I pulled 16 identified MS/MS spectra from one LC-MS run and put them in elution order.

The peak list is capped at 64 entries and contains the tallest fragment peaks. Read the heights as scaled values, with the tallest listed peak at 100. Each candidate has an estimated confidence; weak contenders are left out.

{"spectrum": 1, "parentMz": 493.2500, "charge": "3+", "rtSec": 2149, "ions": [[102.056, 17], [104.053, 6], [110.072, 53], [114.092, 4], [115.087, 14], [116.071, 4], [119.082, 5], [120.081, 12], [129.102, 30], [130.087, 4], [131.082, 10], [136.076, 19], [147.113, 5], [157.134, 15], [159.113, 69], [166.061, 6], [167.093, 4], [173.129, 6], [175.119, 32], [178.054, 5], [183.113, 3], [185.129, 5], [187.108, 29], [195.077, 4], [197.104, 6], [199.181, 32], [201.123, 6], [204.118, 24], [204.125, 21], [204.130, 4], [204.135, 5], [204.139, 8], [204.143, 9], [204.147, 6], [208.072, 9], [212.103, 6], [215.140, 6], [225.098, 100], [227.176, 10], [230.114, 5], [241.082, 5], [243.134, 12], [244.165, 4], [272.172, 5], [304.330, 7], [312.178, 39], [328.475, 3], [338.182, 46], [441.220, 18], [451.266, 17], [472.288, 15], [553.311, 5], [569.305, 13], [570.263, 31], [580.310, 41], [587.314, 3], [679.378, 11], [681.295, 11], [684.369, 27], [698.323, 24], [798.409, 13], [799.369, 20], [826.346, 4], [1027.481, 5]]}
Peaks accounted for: [(175.12, "y1"), (312.18, "y2"), (441.22, "y3"), (570.26, "y4"), (698.32, "y5"), (799.37, "y6"), (1027.48, "y8"), (225.10, "b2"), (338.18, "b3"), (451.27, "b4"), (580.31, "b5"), (679.38, "b6"), (681.30, "y5-NH3"), (197.10, "a2"), (173.13, "internal VT-CO"), (183.11, "internal VT-H2O"), (199.18, "internal IL-CO"), (201.12, "internal VT"), (212.10, "internal TQ-H2O"), (215.14, "internal LE-CO"), (227.18, "internal IL"), (230.11, "internal TQ"), (243.13, "internal LE"), (102.06, "imm(E)"), (110.07, "imm(H)")]
Peptide call: SHILEVTQEEHR 99%
Formula: C62H100N20O22

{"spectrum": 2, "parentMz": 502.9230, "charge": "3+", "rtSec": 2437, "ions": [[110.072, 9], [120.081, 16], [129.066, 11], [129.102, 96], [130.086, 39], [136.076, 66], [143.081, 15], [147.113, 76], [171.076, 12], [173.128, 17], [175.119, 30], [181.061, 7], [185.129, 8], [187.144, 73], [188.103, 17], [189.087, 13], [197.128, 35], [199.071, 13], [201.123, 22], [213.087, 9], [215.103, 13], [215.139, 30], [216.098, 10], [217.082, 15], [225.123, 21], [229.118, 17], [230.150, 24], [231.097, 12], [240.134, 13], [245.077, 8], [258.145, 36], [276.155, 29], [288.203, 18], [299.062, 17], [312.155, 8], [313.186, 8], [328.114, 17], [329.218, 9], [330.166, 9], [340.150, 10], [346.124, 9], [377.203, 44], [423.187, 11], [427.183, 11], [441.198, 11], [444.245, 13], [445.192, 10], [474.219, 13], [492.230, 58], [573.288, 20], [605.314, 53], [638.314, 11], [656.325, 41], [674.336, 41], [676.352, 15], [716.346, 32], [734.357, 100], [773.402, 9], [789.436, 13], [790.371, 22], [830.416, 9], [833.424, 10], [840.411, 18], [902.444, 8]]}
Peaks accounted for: [(147.11, "y1"), (276.16, "y2"), (377.20, "y3"), (492.23, "y4"), (605.31, "y5"), (734.36, "y6"), (833.42, "y7"), (230.15, "b2"), (329.22, "b3"), (444.25, "b4"), (573.29, "b5"), (674.34, "b6"), (773.40, "b7"), (902.44, "b8"), (129.10, "y1-H2O"), (130.09, "y1-NH3"), (258.15, "y2-H2O"), (474.22, "y4-H2O"), (716.35, "y6-H2O"), (656.33, "b6-H2O"), (173.13, "internal TV-CO"), (189.09, "internal DT-CO"), (199.07, "internal DT-H2O"), (201.12, "internal TV"), (213.09, "internal ET-H2O"), (215.10, "internal VD"), (217.08, "internal DT"), (229.12, "internal VE"), (231.10, "internal ET"), (245.08, "internal DE"), (312.16, "internal ETV-H2O"), (328.11, "internal DET-H2O"), (330.17, "internal ETV"), (346.12, "internal DET"), (445.19, "internal VDET")]
Peptide call: TKVDETVEIDTEK 99%
Formula: C63H107N15O27

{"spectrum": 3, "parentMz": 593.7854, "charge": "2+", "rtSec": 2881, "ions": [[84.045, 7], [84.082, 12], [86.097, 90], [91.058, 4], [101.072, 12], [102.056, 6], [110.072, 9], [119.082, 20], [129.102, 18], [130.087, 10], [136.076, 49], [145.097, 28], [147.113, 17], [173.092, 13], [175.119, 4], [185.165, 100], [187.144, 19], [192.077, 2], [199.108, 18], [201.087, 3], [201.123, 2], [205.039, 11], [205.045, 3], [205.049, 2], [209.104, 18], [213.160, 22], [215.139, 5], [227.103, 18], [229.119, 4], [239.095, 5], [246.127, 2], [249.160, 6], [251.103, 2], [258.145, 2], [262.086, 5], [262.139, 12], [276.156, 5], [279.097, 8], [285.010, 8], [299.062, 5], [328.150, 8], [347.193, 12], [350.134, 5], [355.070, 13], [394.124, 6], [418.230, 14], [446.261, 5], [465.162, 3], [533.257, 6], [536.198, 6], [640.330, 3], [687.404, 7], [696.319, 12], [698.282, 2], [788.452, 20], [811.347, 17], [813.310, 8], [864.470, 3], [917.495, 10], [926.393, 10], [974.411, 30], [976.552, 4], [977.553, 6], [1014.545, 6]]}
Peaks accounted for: [(147.11, "y1"), (276.16, "y2"), (347.19, "y3"), (418.23, "y4"), (533.26, "y5"), (696.32, "y6"), (811.35, "y7"), (974.41, "y8"), (213.16, "b2"), (129.10, "y1-H2O"), (130.09, "y1-NH3"), (258.15, "y2-H2O"), (185.17, "a2"), (173.09, "internal AE-CO"), (201.09, "internal AE"), (251.10, "internal YD-CO"), (279.10, "internal YD"), (350.13, "internal YDA"), (394.12, "internal DYD"), (465.16, "internal DYDA"), (84.05, "imm(E-H2O)"), (84.08, "imm(K-NH3)"), (86.10, "imm(L/I)"), (102.06, "imm(E)"), (136.08, "imm(Y)")]
Peptide call: VLYDYDAAEK 99%
Formula: C54H79N11O19

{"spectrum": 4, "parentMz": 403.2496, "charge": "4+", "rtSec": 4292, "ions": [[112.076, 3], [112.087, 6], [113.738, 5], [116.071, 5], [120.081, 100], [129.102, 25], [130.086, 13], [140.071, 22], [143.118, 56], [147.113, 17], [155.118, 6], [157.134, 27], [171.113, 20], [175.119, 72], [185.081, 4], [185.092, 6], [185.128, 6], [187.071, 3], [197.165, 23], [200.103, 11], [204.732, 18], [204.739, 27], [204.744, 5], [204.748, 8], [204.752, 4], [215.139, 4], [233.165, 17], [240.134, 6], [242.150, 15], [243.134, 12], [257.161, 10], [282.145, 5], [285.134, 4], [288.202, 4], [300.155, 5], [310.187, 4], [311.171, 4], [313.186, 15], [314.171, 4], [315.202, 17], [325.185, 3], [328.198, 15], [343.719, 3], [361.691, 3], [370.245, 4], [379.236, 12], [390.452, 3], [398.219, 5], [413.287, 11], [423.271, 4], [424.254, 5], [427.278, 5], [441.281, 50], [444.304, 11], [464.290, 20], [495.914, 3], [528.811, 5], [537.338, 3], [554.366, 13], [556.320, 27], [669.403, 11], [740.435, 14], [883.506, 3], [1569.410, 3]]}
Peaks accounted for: [(175.12, "y1"), (444.30, "y3"), (343.72, "y5(2+)"), (379.24, "y6(2+)"), (464.29, "y8(2+)"), (528.81, "y9(2+)"), (257.16, "b2"), (328.20, "b3"), (441.28, "b4"), (554.37, "b5"), (740.44, "b7"), (427.28, "y3-NH3"), (556.32, "y4-NH3"), (669.40, "y5-NH3"), (240.13, "b2-NH3"), (120.08, "b2-H2O(2+)"), (310.19, "b3-H2O"), (311.17, "b3-NH3"), (423.27, "b4-H2O"), (424.25, "b4-NH3"), (537.34, "b5-NH3"), (413.29, "a4"), (143.12, "internal GL-CO"), (157.13, "internal AI-CO"), (171.11, "internal GL"), (185.13, "internal AI"), (187.07, "internal EG"), (200.10, "internal QA"), (215.14, "internal LE-CO"), (242.15, "internal GLA"), (243.13, "internal LE"), (282.15, "internal LEG-H2O"), (300.16, "internal LEG"), (313.19, "internal QAI"), (314.17, "internal AIE"), (112.09, "imm(R-NH3)")]
Peptide call: KQAILEGLAIELRR 99%
Formula: C71H128N22O20

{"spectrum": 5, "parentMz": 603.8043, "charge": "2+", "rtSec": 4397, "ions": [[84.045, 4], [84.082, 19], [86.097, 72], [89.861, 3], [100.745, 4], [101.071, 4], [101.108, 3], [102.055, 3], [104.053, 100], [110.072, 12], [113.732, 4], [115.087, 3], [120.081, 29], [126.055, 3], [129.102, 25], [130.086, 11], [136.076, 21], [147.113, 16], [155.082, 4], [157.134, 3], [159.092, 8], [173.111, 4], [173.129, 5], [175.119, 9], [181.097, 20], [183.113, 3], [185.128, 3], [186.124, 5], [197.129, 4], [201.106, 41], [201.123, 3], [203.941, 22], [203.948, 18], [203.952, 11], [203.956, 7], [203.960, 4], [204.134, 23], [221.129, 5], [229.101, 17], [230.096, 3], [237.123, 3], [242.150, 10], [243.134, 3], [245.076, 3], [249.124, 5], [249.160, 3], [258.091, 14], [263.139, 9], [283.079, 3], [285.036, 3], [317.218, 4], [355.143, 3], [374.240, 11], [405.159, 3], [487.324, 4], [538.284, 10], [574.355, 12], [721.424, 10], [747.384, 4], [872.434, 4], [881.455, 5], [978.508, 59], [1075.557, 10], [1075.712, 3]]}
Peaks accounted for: [(147.11, "y1"), (204.13, "y2"), (317.22, "y3"), (374.24, "y4"), (487.32, "y5"), (574.36, "y6"), (721.42, "y7"), (881.46, "y8"), (978.51, "y9"), (1075.56, "y10"), (538.28, "y10(2+)"), (229.10, "b2"), (129.10, "y1-H2O"), (130.09, "y1-NH3"), (186.12, "y2-H2O"), (201.11, "a2"), (173.13, "internal SL-CO"), (183.11, "internal SL-H2O"), (201.12, "internal SL"), (230.10, "internal PC[+57.0215]-CO"), (258.09, "internal PC[+57.0215]"), (355.14, "internal PPC[+57.0215]"), (405.16, "internal PC[+57.0215]F"), (84.08, "imm(K-NH3)"), (86.10, "imm(L/I)"), (101.11, "imm(K)"), (104.05, "imm(M)"), (120.08, "imm(F)")]
Peptide call: MPPC[+57.0215]FSLGLGK 99%
Formula: C54H87N13O14S2

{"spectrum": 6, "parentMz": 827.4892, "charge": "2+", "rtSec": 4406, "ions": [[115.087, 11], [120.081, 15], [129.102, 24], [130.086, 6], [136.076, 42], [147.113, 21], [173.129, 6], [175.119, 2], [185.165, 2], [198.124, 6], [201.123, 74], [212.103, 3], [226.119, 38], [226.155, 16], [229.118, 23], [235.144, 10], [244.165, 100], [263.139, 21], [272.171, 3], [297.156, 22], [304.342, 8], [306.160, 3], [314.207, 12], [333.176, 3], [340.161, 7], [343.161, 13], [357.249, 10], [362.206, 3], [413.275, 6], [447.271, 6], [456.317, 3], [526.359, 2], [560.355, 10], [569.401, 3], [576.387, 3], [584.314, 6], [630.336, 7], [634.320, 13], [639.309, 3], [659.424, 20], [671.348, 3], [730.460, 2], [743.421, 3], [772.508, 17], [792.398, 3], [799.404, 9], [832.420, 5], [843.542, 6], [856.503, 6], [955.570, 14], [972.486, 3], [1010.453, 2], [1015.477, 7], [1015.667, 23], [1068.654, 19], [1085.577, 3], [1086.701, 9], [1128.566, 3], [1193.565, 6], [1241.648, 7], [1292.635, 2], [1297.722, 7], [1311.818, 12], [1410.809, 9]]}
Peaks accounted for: [(147.11, "y1"), (244.17, "y2"), (357.25, "y3"), (456.32, "y4"), (569.40, "y5"), (1015.67, "y9"), (1086.70, "y10"), (1311.82, "y12"), (229.12, "b2"), (343.16, "b3"), (639.31, "b6"), (972.49, "b9"), (1085.58, "b10"), (1297.72, "b12"), (1410.81, "b13"), (129.10, "y1-H2O"), (130.09, "y1-NH3"), (226.16, "y2-H2O"), (201.12, "a2"), (198.12, "internal PQ-CO"), (212.10, "internal NP"), (226.12, "internal PQ"), (297.16, "internal PQA"), (340.16, "internal NPQ"), (447.27, "internal PVHI"), (560.36, "internal PVHIL"), (630.34, "internal PQAPVH"), (659.42, "internal PVHILV")]
Peptide call: DINPQAPVHILVIPK 99%
Formula: C77H128N20O20

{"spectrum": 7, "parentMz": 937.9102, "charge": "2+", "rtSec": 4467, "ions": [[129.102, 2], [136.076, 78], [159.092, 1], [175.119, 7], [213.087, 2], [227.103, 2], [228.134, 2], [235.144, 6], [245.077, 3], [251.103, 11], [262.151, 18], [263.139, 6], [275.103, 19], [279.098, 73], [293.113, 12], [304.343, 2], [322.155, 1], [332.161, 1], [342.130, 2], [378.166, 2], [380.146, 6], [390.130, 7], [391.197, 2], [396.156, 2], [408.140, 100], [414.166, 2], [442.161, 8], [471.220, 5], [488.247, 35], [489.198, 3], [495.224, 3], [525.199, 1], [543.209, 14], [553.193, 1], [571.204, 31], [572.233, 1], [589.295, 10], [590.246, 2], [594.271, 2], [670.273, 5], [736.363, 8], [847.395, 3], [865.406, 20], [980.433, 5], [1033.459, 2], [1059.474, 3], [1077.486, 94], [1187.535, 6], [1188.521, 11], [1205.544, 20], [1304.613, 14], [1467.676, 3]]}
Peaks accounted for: [(175.12, "y1"), (262.15, "y2"), (391.20, "y3"), (488.25, "y4"), (589.30, "y5"), (736.36, "y6"), (865.41, "y7"), (980.43, "y8"), (1077.49, "y9"), (1205.54, "y10"), (1304.61, "y11"), (1467.68, "y12"), (293.11, "b2"), (408.14, "b3"), (571.20, "b4"), (670.27, "b5"), (471.22, "y4-NH3"), (847.40, "y7-H2O"), (1059.47, "y9-H2O"), (1187.54, "y10-H2O"), (1188.52, "y10-NH3"), (594.27, "y10-H2O(2+)"), (275.10, "b2-H2O"), (390.13, "b3-H2O"), (553.19, "b4-H2O"), (380.15, "a3"), (543.21, "a4"), (213.09, "internal PD"), (227.10, "internal PE"), (228.13, "internal VQ"), (235.14, "internal YV-CO"), (245.08, "internal DE"), (251.10, "internal YD-CO"), (263.14, "internal YV"), (279.10, "internal YD"), (342.13, "internal PDE"), (378.17, "internal DYV"), (442.16, "internal YDY"), (489.20, "internal PDEF"), (590.25, "internal PDEFT"), (136.08, "imm(Y)")]
Peptide call: [+42.0106]-SYDYVQPDEFTPESR 99%
Formula: C83H115N19O31

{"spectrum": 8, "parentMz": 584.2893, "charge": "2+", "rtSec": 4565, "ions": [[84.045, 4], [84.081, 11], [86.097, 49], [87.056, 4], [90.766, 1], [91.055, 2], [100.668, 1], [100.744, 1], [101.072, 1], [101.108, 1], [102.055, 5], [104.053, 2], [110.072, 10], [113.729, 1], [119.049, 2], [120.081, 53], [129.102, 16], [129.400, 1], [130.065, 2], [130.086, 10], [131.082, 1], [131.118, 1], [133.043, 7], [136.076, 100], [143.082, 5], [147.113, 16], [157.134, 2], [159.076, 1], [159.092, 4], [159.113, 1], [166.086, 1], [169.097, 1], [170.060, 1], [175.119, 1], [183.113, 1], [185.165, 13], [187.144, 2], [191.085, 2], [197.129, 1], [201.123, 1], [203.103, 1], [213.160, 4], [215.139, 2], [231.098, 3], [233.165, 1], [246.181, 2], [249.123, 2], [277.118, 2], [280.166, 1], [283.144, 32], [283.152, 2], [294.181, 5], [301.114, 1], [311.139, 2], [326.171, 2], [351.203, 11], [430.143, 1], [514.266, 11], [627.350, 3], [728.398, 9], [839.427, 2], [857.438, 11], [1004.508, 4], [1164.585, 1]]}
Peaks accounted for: [(147.11, "y1"), (294.18, "y2"), (351.20, "y3"), (514.27, "y4"), (627.35, "y5"), (728.40, "y6"), (857.44, "y7"), (1004.51, "y8"), (311.14, "b2"), (129.10, "y1-H2O"), (130.09, "y1-NH3"), (249.12, "y4-NH3(2+)"), (839.43, "y7-H2O"), (283.14, "a2"), (187.14, "internal TL-CO"), (197.13, "internal TL-H2O"), (203.10, "internal ET-CO"), (215.14, "internal TL"), (231.10, "internal ET"), (277.12, "internal FE"), (84.05, "imm(E-H2O)"), (84.08, "imm(K-NH3)"), (86.10, "imm(L/I)"), (101.11, "imm(K)"), (102.06, "imm(E)"), (120.08, "imm(F)"), (136.08, "imm(Y)")]
Peptide call: YFETLYGFK 99%
Formula: C59H78N10O15

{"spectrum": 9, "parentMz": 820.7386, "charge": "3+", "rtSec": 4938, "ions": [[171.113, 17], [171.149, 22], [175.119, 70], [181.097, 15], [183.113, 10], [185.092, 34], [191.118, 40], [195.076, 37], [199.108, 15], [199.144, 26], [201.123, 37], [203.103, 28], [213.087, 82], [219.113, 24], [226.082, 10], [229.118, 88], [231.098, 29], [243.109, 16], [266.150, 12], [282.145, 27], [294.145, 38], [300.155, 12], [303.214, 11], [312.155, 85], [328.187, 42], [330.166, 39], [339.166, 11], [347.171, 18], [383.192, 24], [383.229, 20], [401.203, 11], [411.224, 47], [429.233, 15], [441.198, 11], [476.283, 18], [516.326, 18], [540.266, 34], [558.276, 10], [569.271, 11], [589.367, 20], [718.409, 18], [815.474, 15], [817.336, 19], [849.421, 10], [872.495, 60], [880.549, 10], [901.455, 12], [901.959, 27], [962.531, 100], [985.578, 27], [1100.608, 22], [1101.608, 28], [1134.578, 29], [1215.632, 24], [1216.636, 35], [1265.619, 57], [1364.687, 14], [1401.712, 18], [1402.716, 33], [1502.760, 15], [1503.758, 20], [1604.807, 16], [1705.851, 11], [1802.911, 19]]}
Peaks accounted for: [(175.12, "y1"), (476.28, "y4"), (589.37, "y5"), (718.41, "y6"), (962.53, "y8"), (1134.58, "y10"), (1265.62, "y11"), (1364.69, "y12"), (219.11, "b2"), (347.17, "b3"), (191.12, "a2")]
Peptide call: FAQNIQEAGHVMGDPFEISTLR 90%
Formula: C108H166N30O34S
Probable second peptide in the scan: ETVVEVPTTTWDDIGGLENVKR (3+, m/z 820.09): b2 231.10, y2 303.21, b3 330.17, b4 429.23, y4 516.33, b5 558.28, y7 815.47, y8 872.50, y9 985.58, y10 1100.61, y11 1215.63, y12 1401.71, y13 1502.76

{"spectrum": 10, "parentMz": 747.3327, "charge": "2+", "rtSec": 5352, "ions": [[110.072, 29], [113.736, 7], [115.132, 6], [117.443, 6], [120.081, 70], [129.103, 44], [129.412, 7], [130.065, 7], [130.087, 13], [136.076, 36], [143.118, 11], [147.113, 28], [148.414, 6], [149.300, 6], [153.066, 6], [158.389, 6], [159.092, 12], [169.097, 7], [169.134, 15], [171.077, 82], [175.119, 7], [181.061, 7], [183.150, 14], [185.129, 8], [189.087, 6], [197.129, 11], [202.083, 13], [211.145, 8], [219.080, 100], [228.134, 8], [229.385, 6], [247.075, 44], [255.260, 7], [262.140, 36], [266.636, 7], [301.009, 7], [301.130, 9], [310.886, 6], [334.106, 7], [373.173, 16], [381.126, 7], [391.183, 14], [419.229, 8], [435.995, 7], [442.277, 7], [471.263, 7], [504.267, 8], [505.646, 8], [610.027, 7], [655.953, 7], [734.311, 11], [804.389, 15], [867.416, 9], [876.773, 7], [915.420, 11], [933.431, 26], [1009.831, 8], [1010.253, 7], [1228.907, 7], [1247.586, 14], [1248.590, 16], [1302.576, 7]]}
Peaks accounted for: [(147.11, "y1"), (262.14, "y2"), (391.18, "y3"), (504.27, "y4"), (804.39, "y6"), (933.43, "y7"), (1247.59, "y10"), (247.08, "b2"), (334.11, "b3"), (129.10, "y1-H2O"), (130.09, "y1-NH3"), (373.17, "y3-H2O"), (915.42, "y7-H2O"), (219.08, "a2"), (159.09, "imm(W)"), (1248.59, "y10 13C")]
Peptide call: DMSNLENWLEDK 99%
Formula: C63H96N16O24S

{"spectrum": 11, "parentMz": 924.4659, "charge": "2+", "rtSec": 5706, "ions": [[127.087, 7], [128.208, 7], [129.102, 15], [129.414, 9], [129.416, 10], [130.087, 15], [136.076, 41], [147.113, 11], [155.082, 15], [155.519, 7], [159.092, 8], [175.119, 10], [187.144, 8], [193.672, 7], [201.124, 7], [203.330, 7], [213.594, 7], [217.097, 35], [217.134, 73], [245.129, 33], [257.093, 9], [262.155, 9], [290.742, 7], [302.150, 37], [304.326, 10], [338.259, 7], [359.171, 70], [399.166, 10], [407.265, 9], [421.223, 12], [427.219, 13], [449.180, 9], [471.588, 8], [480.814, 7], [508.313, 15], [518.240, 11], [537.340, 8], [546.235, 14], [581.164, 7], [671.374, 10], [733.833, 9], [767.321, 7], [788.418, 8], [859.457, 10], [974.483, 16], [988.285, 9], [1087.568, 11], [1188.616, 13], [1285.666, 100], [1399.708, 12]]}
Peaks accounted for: [(147.11, "y1"), (407.27, "y3"), (508.31, "y4"), (671.37, "y5"), (859.46, "y7"), (974.48, "y8"), (1087.57, "y9"), (1188.62, "y10"), (1285.67, "y11"), (1399.71, "y12"), (302.15, "b3"), (129.10, "y1-H2O"), (130.09, "y1-NH3"), (546.24, "b5-NH3"), (359.17, "internal PFN"), (427.22, "internal PTLD"), (136.08, "imm(Y)")]
Peptide call: FGPFNPTLDSTYTFLK 98%
Formula: C89H126N18O25

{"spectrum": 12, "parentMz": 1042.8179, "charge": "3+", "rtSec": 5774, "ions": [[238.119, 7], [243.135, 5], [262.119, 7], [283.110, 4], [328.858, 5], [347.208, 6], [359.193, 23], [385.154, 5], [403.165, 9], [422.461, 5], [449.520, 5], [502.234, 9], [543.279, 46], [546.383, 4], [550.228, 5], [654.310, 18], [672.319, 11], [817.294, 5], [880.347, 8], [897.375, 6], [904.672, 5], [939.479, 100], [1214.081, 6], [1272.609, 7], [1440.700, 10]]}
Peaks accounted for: [(359.19, "y3"), (543.28, "y5"), (672.32, "y6"), (939.48, "y9"), (1272.61, "y12"), (1440.70, "y14"), (550.23, "b5"), (897.38, "b8"), (654.31, "y6-H2O"), (880.35, "b8-NH3"), (243.14, "internal EI"), (262.12, "internal FN"), (403.17, "internal PASM[+15.9949]"), (502.23, "internal PASM[+15.9949]V")]
Peptide call: NASNYFAEIEQSAFNPASM[+15.9949]VPGIEPSPDK 90%
Formula: C137H204N34O48S

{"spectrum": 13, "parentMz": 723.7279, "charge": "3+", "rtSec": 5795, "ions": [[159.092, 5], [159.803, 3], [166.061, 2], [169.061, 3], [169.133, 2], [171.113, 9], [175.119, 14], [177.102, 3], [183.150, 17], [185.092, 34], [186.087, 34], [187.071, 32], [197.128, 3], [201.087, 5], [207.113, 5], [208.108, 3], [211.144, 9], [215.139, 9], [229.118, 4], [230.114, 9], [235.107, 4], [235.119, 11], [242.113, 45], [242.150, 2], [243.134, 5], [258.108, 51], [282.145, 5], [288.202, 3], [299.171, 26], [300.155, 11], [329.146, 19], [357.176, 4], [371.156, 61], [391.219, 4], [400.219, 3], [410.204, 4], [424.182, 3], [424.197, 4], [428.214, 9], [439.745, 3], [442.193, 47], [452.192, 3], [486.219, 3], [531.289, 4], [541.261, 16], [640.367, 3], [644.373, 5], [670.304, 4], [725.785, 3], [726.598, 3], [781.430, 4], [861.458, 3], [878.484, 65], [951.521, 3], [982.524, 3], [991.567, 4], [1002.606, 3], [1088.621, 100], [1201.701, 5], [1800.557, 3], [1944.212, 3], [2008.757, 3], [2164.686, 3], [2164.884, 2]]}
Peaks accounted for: [(175.12, "y1"), (288.20, "y2"), (531.29, "y4"), (644.37, "y5"), (781.43, "y6"), (391.22, "y6(2+)"), (878.48, "y7"), (439.75, "y7(2+)"), (991.57, "y8"), (1088.62, "y9"), (1201.70, "y10"), (185.09, "b2"), (242.11, "b3"), (371.16, "b4"), (442.19, "b5"), (541.26, "b6"), (670.30, "b7"), (861.46, "y7-NH3"), (424.18, "b5-H2O"), (169.06, "internal GE-H2O"), (171.11, "internal AV"), (183.15, "internal LP-CO"), (186.09, "internal GQ"), (187.07, "internal GE"), (201.09, "internal EA"), (211.14, "internal LP"), (215.14, "internal EL-CO"), (229.12, "internal VE"), (235.12, "internal PH"), (242.15, "internal QL"), (243.13, "internal EL"), (258.11, "internal AGE"), (282.15, "internal EAV-H2O"), (299.17, "internal LGQ"), (300.16, "internal EAV"), (329.15, "internal AGEA"), (357.18, "internal LEN"), (428.21, "internal ELGQ")]
Peptide call: [+42.0106]-AAGEAVELGQLPIPHLENLR 99%
Formula: C96H157N27O30

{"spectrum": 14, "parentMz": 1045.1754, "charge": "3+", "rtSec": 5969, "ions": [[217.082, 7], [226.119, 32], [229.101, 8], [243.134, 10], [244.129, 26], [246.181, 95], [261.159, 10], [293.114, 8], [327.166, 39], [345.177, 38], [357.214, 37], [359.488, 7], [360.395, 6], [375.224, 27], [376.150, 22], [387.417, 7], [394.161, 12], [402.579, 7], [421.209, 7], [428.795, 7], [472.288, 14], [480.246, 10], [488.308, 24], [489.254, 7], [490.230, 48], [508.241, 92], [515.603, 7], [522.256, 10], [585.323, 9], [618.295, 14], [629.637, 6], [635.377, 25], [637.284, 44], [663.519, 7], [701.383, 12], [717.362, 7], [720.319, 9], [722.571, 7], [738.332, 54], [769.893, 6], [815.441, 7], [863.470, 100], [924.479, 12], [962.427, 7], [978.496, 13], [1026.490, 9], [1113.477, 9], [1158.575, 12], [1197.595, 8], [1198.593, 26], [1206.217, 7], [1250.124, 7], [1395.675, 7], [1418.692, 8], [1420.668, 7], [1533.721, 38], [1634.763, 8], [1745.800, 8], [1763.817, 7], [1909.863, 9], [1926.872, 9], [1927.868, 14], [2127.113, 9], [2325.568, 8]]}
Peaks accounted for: [(246.18, "y2"), (375.22, "y3"), (488.31, "y4"), (635.38, "y5"), (863.47, "y7"), (978.50, "y8"), (1198.59, "y20(2+)"), (217.08, "b2"), (345.18, "b3"), (508.24, "b4"), (637.28, "b5"), (738.33, "b6"), (1113.48, "b9"), (357.21, "y3-H2O"), (327.17, "b3-H2O"), (490.23, "b4-H2O"), (720.32, "b6-H2O"), (480.25, "a4"), (229.10, "internal PM"), (243.13, "internal LE"), (244.13, "internal DK"), (261.16, "internal FL"), (293.11, "internal YE"), (376.15, "internal PYD"), (394.16, "internal YET"), (421.21, "internal KYE"), (489.25, "internal PMFL"), (522.26, "internal KYET"), (618.30, "internal PMFLE"), (717.36, "internal PMFLEV")]
Peptide call: TDKYETPYDSFPVRLDLDDPMFLEVK 90%
Formula: C143H213N31O46S

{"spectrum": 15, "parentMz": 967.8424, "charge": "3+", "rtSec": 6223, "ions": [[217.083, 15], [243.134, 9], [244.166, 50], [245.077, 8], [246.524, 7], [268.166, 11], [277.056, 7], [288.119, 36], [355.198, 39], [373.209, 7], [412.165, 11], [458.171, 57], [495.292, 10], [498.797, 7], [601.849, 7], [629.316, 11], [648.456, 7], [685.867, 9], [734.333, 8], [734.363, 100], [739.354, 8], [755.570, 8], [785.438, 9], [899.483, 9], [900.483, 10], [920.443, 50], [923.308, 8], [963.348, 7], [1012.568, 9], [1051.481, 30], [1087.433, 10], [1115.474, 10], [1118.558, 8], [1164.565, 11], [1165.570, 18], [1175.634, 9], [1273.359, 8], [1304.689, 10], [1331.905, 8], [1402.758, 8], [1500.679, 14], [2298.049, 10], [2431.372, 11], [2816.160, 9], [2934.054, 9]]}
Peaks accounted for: [(244.17, "y2"), (373.21, "y3"), (785.44, "y7"), (899.48, "y8"), (1012.57, "y9"), (1175.63, "y10"), (1402.76, "y12"), (217.08, "b2"), (288.12, "b3"), (629.32, "b6"), (355.20, "y3-H2O"), (268.17, "internal PGI"), (495.29, "internal PGIVQ")]
Peptide call: SEALEVLTSQSSPGIVQYLNAELVEPK 90%
Formula: C128H209N31O45

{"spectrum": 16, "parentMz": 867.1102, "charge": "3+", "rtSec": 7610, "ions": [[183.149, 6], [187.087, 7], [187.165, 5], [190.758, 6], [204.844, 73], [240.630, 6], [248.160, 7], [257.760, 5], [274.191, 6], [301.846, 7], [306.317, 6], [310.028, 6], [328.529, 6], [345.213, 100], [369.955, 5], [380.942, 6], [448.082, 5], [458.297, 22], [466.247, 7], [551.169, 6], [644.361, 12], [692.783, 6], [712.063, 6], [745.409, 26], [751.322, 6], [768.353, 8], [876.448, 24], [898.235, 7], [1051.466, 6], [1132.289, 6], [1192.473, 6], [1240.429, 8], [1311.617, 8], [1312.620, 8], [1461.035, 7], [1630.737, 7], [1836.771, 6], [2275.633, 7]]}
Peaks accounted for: [(248.16, "y2"), (345.21, "y3"), (458.30, "y4"), (644.36, "y6"), (745.41, "y7"), (876.45, "y8"), (768.35, "b8"), (1051.47, "b11"), (1311.62, "b13"), (751.32, "b8-NH3"), (1312.62, "b13 13C")]
Peptide call: ANGGEEPLPEGIFWLLMTGEIPTK 90%
Formula: C119H183N27O36S

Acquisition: The enzyme used for digestion was trypsin. Mass spectrometer: Q Exactive.